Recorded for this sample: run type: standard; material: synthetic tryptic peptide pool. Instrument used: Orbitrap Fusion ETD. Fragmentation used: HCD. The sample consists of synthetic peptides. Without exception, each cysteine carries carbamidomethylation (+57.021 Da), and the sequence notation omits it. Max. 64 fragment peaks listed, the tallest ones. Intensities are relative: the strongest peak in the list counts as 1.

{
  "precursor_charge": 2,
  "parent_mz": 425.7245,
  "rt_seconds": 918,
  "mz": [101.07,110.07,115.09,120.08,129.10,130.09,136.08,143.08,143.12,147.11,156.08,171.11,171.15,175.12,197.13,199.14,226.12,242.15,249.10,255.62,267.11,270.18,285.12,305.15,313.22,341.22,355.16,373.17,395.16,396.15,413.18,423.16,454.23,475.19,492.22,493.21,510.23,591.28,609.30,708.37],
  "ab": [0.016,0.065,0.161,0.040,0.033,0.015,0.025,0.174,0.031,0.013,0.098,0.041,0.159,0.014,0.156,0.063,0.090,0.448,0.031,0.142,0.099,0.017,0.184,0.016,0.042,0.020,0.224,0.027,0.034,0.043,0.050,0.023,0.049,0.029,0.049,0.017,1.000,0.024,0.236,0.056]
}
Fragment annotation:
immonium Q 101.07
immonium H 110.07
a2 115.09
b2 143.08
internal-AV-CO 143.12
y1 156.08
internal-AV 171.11
internal-VV-CO 171.15
internal-VP 197.13
internal-VV 199.14
internal-PQ 226.12
b3 242.15
y4++ 255.62
y2-H2O 267.11
internal-AVV 270.18
y2 285.12
y5++ 305.15
a4 313.22
b4 341.22
internal-PQE 355.16
y3-H2O 395.16
y3-NH3 396.15
y3 413.18
internal-VPQE 454.23
y4-H2O 492.22
y4 510.23
y5-H2O 591.28
y5 609.30
y6 708.37
Likeliest peptide: AAVVPQEH
Reliability: very strong, 99%
Matched intensity: 93% | Backbone bonds with an ion: 6 of 7 | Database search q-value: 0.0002 | Peptide ends: one end was not made by the enzyme